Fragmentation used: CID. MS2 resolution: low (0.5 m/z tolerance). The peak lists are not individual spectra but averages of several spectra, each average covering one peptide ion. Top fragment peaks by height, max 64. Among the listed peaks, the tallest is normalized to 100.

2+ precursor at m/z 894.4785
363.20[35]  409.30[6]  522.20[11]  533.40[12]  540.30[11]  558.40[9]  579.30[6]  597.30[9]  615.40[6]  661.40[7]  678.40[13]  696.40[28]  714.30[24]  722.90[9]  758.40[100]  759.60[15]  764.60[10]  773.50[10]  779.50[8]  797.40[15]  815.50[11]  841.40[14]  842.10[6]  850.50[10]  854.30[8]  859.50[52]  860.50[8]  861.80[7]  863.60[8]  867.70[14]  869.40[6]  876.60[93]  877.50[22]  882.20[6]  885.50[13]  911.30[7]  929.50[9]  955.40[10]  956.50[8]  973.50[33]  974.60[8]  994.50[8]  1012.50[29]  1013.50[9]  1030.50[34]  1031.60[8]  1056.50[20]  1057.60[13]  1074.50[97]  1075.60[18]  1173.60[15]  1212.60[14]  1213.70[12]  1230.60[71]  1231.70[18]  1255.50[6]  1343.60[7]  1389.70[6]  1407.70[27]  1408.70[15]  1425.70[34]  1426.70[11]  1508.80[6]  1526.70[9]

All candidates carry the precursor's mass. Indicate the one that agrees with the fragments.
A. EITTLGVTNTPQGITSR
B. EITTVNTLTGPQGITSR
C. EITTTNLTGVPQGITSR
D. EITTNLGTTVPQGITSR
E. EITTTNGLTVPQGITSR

A, EITTLGVTNTPQGITSR. The b and y ions that match come to 21 for A, 14 for B, 11 for C, 13 for D and 11 for E.

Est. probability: 0.99
Assignments: 758.40 -> y7, 1074.50 -> y10, 1230.60 -> y12, 859.50 -> y8, 363.20 -> y3, 1030.50 -> b10, 1425.70 -> b14, 973.50 -> y9, 1012.50 -> b10-H2O, 696.40 -> b7-H2O, 1407.70 -> b14-H2O, 714.30 -> b7, 1056.50 -> y10-H2O, 1231.70 -> y12 isotope, 1075.60 -> y10 isotope, 1173.60 -> y11, 797.40 -> b8-H2O, 759.60 -> y7 isotope, 841.40 -> y8-H2O, 1212.60 -> y12-H2O, 1057.60 -> y10-H2O isotope, 885.50 -> parent-H2O++, 533.40 -> y5, 1213.70 -> y12-H2O isotope, 815.50 -> b8, 540.30 -> b5-H2O, 955.40 -> y9-H2O, 773.50 -> y15++, 929.50 -> b9, 558.40 -> b5, 1526.70 -> b15, 722.90 -> y14++, 597.30 -> b6-H2O, 860.50 -> y8 isotope, 974.60 -> y9 isotope, 1031.60 -> b10 isotope, 1343.60 -> y13, 661.40 -> y6, 1255.50 -> b12, 1508.80 -> b15-H2O, 615.40 -> b6